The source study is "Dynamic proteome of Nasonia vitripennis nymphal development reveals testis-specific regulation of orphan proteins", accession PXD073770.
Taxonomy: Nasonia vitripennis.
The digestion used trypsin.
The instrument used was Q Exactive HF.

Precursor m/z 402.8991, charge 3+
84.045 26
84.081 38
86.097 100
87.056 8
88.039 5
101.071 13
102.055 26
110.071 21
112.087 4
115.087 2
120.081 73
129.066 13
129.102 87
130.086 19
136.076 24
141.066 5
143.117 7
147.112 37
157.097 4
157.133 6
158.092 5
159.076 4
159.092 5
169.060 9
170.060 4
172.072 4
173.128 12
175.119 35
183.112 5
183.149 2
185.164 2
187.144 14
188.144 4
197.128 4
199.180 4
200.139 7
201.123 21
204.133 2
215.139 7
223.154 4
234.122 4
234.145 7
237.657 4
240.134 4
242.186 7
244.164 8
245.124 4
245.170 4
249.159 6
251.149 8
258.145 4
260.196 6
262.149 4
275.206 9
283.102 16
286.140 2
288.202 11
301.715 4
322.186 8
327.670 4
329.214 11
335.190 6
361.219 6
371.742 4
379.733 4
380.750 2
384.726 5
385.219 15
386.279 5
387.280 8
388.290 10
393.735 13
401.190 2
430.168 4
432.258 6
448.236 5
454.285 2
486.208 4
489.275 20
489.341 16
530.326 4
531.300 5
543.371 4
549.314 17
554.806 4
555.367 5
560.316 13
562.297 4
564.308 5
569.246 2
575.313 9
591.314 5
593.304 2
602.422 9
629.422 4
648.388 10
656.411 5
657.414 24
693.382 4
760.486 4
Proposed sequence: QGNFGTLTLKK (prob. 99%)
Modified residues: none; Molecular formula: C54H91N15O16; Species: Nasonia vitripennis; Precursor neutral mass: 1205.675 Da
Identified fragments: 86.097 -> Imm-L/I, 129.102 -> y1-H2O, 120.081 -> Imm-F, 84.081 -> Imm-K-NH3, 147.112 -> y1, 84.045 -> Imm-Q-NH3, 130.086 -> y1-NH3, 283.102 -> b3-NH3, 489.341 -> y4, 101.071 -> a1, 388.290 -> y3, 275.206 -> y2, 169.060 -> b2-NH3, 602.422 -> y5, 87.056 -> Imm-N, 158.092 -> a2, 531.300 -> y10-NH3++, 760.486 -> y7, 301.715 -> y5++, 371.742 -> y7-H2O++, 430.168 -> b4-NH3, 486.208 -> b5-H2O, 245.170 -> y4++, 380.750 -> y7++, 454.285 -> y8++